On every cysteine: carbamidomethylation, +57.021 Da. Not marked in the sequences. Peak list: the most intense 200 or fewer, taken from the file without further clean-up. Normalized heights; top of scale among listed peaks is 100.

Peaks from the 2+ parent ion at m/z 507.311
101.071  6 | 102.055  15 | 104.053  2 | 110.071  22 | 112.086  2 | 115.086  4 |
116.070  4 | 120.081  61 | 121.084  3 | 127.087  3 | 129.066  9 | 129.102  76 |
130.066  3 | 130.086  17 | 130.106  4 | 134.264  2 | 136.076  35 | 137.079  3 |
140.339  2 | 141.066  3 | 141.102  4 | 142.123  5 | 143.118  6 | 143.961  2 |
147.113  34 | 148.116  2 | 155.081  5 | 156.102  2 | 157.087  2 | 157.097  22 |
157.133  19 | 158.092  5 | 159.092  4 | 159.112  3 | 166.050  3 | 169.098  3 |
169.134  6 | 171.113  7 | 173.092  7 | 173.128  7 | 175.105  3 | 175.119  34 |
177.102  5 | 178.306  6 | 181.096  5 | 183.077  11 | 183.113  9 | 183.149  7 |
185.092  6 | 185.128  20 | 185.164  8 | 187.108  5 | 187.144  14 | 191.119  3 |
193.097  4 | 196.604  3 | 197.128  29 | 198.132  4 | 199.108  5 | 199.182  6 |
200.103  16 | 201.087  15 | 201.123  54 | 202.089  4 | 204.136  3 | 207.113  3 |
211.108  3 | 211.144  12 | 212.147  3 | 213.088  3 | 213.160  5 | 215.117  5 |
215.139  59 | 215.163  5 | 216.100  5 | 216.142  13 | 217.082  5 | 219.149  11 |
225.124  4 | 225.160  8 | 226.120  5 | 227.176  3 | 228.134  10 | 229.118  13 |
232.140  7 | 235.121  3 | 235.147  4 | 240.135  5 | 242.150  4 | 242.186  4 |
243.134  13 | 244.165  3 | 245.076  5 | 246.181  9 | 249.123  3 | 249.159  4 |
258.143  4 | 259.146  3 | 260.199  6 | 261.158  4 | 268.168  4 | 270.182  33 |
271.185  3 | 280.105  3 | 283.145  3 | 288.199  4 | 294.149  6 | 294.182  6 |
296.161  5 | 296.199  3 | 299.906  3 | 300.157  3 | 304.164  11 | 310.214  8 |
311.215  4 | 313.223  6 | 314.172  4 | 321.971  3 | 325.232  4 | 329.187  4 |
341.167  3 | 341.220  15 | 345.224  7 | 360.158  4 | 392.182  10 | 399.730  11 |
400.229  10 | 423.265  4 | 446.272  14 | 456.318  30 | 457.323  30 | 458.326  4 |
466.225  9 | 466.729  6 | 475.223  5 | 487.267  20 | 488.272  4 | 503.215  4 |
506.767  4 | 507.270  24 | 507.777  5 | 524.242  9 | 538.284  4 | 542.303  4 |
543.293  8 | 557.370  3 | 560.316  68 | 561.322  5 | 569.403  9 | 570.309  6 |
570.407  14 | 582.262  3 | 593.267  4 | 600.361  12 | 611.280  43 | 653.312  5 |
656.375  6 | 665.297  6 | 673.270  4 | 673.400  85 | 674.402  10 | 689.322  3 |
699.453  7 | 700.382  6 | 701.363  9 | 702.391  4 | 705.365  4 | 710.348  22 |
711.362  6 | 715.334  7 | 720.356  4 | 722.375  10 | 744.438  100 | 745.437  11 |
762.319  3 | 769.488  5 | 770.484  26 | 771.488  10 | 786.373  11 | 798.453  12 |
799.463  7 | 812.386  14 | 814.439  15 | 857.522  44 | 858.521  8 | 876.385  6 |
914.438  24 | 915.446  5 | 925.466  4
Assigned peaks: Imm-R-NH3 112.086; a2 129.102; a2 13C 130.106; b2 157.097; y1-NH3 158.092; y1 175.119; y2-NH3 215.117; y2 232.140; a3 242.186; b3 270.182; b3 13C 271.185; a4 313.223; b4 341.220; y3 345.224; y4 446.272; y5-H2O 542.303; y5-NH3 543.293; y5 560.316; y5 13C 561.322; y6-NH3 656.375; y6 673.400; y6 13C 674.402; y7 744.438; y7 13C 745.437; y8 857.522; y8 13C 858.521
Candidates:
* GVLAINTLGR [99%]
PTMs: none | Calculated monoisotopic mass: 1012.6029 Da | Explained intensity: 29% | Cleavages seen: 8 of 9 | Neutral mass: 1012.607 Da | Order taken from the database: G1-V2

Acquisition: The protein sample was treated with trypsin for digestion. Instrument | Orbitrap Fusion Lumos.